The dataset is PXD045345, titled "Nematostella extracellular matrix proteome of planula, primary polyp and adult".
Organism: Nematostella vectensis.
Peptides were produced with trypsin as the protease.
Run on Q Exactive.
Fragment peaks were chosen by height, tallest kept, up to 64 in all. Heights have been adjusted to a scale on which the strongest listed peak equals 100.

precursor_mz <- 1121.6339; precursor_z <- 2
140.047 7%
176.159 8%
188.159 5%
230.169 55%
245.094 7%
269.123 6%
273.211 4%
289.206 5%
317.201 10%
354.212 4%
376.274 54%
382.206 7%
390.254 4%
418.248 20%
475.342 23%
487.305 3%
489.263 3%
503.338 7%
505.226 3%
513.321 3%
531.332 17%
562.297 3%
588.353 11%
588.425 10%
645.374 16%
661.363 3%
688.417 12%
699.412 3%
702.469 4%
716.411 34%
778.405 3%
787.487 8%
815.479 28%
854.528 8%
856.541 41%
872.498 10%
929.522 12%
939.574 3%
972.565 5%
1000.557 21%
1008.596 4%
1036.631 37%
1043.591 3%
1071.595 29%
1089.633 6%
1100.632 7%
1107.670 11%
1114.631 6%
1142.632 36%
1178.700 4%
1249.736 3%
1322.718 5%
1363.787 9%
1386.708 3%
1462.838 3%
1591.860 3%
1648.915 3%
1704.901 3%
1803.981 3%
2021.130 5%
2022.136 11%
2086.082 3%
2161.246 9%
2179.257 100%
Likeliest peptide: [TMT6plex]-STLGGAVGGAAAPM[Oxidation]PGNIVK[TMT6plex], very high
Modifications: a TMT 6/10/11-plex tag on the N-terminus, oxidation on M14 and a TMT 6/10/11-plex tag on K20
Intensity explained: 74%
Bonds covered: 17 of 19
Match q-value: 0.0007
Measured neutral mass: 2241.253 Da
Peak identities: 376.274 [y(1)], 475.342 [y(2)], 588.425 [y(3)], 702.469 [y(4)], 856.541 [y(6)], 1100.632 [y(8)], 317.201 [b(1)], 418.248 [b(2)], 531.332 [b(3)], 588.353 [b(4)], 645.374 [b(5)], 716.411 [b(6)], 815.479 [b(7)], 872.498 [b(8)], 929.522 [b(9)], 1000.557 [b(10)], 1071.595 [b(11)], 1142.632 [b(12)], 1386.708 [b(14)], 939.574 [y(7)-CH4SO], 1036.631 [y(8)-CH4SO], 1107.670 [y(9)-CH4SO], 1178.700 [y(10)-CH4SO], 1249.736 [y(11)-CH4SO], 1363.787 [y(13)-CH4SO], 513.321 [b(3)-H2O], 1322.718 [b(14)-CH4SO], 289.206 [a(1)], 390.254 [a(2)], 503.338 [a(3)], 688.417 [a(6)], 787.487 [a(7)], 972.565 [a(10)], 1114.631 [a(12)], 1089.633 [parent-CH4SO++], 245.094 [PM[Oxidation] internal], 269.123 [PGN internal], 382.206 [PGNI internal], 230.169 [whole tag]